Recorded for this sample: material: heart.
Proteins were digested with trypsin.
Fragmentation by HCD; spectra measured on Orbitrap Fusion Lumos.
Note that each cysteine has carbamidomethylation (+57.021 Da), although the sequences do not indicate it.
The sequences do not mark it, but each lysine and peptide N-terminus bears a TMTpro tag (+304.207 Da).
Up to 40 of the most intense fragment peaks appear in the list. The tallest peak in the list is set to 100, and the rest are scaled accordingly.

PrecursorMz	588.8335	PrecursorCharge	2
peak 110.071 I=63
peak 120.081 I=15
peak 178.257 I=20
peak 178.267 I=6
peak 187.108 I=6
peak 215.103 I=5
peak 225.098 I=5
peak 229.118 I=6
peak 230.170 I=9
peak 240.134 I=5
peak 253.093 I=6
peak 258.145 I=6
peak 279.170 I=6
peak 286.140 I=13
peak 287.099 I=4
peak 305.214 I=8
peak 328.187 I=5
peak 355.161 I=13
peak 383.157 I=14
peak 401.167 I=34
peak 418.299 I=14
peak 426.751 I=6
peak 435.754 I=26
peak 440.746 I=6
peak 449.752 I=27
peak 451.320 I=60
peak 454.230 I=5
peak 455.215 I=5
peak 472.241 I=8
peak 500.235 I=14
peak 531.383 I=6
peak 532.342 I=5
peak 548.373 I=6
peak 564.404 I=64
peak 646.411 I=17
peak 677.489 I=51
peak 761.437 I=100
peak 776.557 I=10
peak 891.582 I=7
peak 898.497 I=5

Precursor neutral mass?
1175.652 Da = 2 × (m/z − 1.00728).

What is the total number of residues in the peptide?
The peptide is 7 residues long.

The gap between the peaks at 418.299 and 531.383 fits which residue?
The difference is 113.084, which corresponds to leucine or isoleucine (L/I), residue mass 113.084.

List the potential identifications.
* LIDDHFL (strong)

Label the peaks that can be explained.
  110.07 Imm-H
  120.08 Imm-F
  279.17 y2
  305.21 tag ion
  418.30 b1
  440.75 b5-H2O(2+)
  449.75 b5(2+)
  531.38 b2
  646.41 b3
  761.44 b4
  898.50 b5

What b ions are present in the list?
b1, b2, b3, b4 and b5.